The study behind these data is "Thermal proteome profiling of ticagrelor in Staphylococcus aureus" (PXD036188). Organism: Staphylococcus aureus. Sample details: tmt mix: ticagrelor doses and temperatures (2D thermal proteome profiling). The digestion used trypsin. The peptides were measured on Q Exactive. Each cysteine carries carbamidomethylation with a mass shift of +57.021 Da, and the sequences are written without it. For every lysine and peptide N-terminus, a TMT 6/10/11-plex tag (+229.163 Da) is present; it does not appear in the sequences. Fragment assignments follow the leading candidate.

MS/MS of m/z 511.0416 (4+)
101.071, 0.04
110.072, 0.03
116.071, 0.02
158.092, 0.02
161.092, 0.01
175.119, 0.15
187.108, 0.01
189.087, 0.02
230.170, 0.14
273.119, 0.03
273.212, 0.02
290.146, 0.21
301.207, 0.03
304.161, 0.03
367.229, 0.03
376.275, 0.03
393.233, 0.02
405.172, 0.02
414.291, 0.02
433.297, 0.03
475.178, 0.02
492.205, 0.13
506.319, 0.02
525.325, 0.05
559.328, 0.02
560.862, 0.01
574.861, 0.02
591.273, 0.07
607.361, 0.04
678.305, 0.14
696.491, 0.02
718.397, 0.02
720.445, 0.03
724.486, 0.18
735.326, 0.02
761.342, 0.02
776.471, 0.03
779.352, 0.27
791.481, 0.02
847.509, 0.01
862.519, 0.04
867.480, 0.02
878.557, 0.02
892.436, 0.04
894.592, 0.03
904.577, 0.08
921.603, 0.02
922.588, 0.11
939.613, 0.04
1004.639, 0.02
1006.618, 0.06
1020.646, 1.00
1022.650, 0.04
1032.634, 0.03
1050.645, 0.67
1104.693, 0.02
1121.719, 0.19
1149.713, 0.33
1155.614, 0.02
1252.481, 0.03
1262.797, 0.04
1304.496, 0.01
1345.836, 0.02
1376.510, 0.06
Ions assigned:
y1 +R: 175.119
y2 +D: 290.146
y3 +D: 405.172
y4 +S: 492.205
y5 +V: 591.273
y6 +S: 678.305
y7 +T: 779.352
y8 +I: 892.436
b1 +H: 367.229
b2 +K: 724.486
b4 +PT: 922.588
b5 +Q: 1050.645
b6 +V: 1149.713
b7 +I: 1262.797
y1-17: 158.092
y2-17: 273.119
y4-17: 475.178
y7-18: 761.342
b4-18: 904.577
b5-18: 1032.634
b8-18: 1345.836
a2: 696.491
a4: 894.592
a5: 1022.650
a6: 1121.719
int(TS-28): 161.092
int(SV): 187.108
int(TS): 189.087
imm Q: 101.071
imm H: 110.072
cleaved tag: 230.170
First choice: HKPTQVITSVSDDR
Confidence: firm, 99%
Modified residues: only the fixed ones; Theoretical neutral mass: 2040.1369 Da; Mass error: +0.2 ppm; Intensity explained: 63%; Cleavage: one end was not made by the enzyme; Order taken from the database: P3-T4